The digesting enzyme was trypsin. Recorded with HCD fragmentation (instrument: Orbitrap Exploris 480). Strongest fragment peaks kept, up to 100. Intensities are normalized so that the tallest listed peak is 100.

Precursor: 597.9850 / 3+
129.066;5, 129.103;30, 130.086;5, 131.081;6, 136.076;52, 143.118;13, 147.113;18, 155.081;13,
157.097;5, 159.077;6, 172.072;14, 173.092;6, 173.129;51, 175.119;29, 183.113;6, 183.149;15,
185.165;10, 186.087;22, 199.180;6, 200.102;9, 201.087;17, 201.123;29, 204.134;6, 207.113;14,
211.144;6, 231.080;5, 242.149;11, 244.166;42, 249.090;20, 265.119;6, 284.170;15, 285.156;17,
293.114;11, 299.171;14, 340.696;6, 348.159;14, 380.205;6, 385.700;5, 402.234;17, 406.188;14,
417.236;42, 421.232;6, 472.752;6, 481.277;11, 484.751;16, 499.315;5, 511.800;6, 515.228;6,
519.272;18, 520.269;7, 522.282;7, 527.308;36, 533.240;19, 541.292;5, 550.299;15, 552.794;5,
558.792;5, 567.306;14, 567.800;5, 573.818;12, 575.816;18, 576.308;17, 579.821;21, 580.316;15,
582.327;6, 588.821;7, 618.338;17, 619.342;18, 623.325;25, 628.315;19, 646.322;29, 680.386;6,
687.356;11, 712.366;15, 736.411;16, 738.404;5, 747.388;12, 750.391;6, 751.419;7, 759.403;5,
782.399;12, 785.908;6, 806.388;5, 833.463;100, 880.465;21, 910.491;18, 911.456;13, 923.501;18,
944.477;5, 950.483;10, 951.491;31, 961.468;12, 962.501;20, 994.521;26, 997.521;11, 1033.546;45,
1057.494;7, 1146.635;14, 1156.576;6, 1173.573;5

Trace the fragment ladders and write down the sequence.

The neutral mass calculated from the precursor m/z 597.9850 and charge 3+ is 1790.933 Da.

From the C-terminus, the y series, with water plus one proton (19.018) as its origin:
y1 147.113: +128.095 = K
y2 284.170: +137.057 = H
y3 421.232: +137.062 = H
y4 522.282: +101.050 = T
y5 623.325: +101.043 = T
y6 736.411: +113.086 = L/I
y7 833.463: +97.052 = P
y8 962.501: +129.038 = E
y9 1033.546: +71.045 = A
y10 1146.635: +113.089 = L/I
From the end of the y ladder to the whole peptide (MH+): 645.31 = a gap (residues unknown)

b ions in order from the N-terminus, measured from a proton (1.007):
b2 249.090: +248.083 = a gap (could be M(+15.99) + T, in either order)
b3 348.159: +99.069 = V
b5 533.240: +185.081 = a gap (could be A + N, or G + Q, in either order)
b6 646.322: +113.082 = L/I
b7 759.403: +113.081 = L/I

That gives (248.083 Da)V(185.081 Da)LLAEPLTTHHK; these steps do not settle the rest. Each L may be isoleucine.

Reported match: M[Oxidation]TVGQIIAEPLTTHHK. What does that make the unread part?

- M[Oxidation]T: calculated 248.083, observed 248.083
- GQ: calculated 185.080, observed 185.081
The peptide's calculated mass is 1790.935 Da.

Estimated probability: 99%
Labelled peaks:
y_1-H2O	129.103
y_1-NH3	130.086
y_1	147.113
b_2-H2O	231.080
b_2	249.090
y_2	284.170
VGQ internal	285.156
GQI internal	299.171
b_3	348.159
y_7 2+	417.236
y_3	421.232
y_8-H2O 2+	472.752
b_5-H2O	515.228
y_4	522.282
b_5	533.240
PLTTH internal	550.299
y_10 2+	573.818
b_6-CH4SO	582.327
y_5	623.325
b_6-H2O	628.315
b_6	646.322
PLTTHH internal	687.356
y_6	736.411
b_7	759.403
y_7	833.463
y_8	962.501
y_9	1033.546
y_10	1146.635